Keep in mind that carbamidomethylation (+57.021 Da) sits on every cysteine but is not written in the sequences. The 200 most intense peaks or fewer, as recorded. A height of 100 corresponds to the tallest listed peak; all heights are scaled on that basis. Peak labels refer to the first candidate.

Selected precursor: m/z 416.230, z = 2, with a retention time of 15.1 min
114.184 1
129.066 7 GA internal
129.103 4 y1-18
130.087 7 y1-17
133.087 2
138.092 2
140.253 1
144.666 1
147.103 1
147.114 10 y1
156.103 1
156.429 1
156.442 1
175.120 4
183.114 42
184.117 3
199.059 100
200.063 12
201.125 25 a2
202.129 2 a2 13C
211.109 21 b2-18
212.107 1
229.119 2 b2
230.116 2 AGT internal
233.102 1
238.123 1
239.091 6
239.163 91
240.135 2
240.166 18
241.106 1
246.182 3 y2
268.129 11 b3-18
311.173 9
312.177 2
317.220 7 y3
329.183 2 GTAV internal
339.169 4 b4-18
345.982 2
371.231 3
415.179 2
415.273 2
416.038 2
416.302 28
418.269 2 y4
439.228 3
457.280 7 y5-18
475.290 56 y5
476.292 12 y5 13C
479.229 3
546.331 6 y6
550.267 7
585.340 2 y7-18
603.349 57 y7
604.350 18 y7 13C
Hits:
1) EVGAGTAVK (fairly confident, 90%)
Elemental formula: C35H62N10O13 | Theoretical neutral mass: 830.4498 Da | Intensity explained: 43% | Bonds covered: 7 of 8 | Protein: Nebulette (NEBL, O76041) | Residues: 598-606 | Organism: Homo sapiens | Order taken from the database: E1-V2

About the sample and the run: Source organism: Homo sapiens. Protease: trypsin. The fragmentation method was HCD.